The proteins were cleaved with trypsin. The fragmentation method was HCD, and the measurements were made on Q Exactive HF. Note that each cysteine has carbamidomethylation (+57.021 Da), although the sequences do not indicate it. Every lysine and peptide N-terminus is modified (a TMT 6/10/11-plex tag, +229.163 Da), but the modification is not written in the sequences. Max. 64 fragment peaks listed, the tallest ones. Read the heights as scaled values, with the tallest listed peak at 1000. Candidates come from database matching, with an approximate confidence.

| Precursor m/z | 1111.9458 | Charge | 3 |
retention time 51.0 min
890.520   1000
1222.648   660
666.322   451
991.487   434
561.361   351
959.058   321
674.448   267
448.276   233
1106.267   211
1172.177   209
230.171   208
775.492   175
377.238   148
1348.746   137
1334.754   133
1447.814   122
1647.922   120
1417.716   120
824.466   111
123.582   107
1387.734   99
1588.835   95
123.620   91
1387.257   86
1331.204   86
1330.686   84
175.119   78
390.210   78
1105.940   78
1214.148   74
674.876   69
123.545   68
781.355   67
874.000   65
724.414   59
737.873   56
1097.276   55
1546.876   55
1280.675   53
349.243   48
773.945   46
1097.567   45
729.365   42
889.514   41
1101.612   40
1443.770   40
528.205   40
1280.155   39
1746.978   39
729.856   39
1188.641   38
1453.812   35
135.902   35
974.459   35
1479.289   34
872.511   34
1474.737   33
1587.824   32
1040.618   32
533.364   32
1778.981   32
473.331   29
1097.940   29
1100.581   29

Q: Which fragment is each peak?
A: 175.119 (y1) | 390.210 (y3) | 666.322 (y5) | 781.355 (y6) | 991.487 (y8) | 1348.746 (y9) | 674.876 (y9²⁺) | 1447.814 (y10) | 724.414 (y10²⁺) | 1546.876 (y11) | 773.945 (y11²⁺) | 1647.922 (y12) | 824.466 (y12²⁺) | 1746.978 (y13) | 874.000 (y13²⁺) | 959.058 (y15²⁺) | 1222.648 (y20²⁺) | 1280.155 (y21²⁺) | 1330.686 (y22²⁺) | 1443.770 (y24²⁺) | 1479.289 (y25²⁺) | 377.238 (b1) | 448.276 (b2) | 561.361 (b3) | 674.448 (b4) | 775.492 (b5) | 890.520 (b6) | 1101.612 (b8) | 1188.641 (b9) | 1417.716 (b11) | 1474.737 (b12) | 1587.824 (b13) | 1172.177 (b18²⁺) | 1334.754 (b21²⁺) | 974.459 (y8-NH3) | 1214.148 (y20-NH3²⁺) | 872.511 (b6-H2O) | 349.243 (a1) | 533.364 (a3) | 1105.940 (precursor-H2O³⁺) | 1106.267 (precursor-NH3³⁺) | 528.205 (internal PNSND) | 230.171 (intact tag)

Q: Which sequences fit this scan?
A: {"FAILTDPNSNDGLVTVVKPIDFETNR": "confident, 99%"}

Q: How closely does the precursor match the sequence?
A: Using the theoretical m/z of 1111.9413, one obtains an error of +4.0 ppm.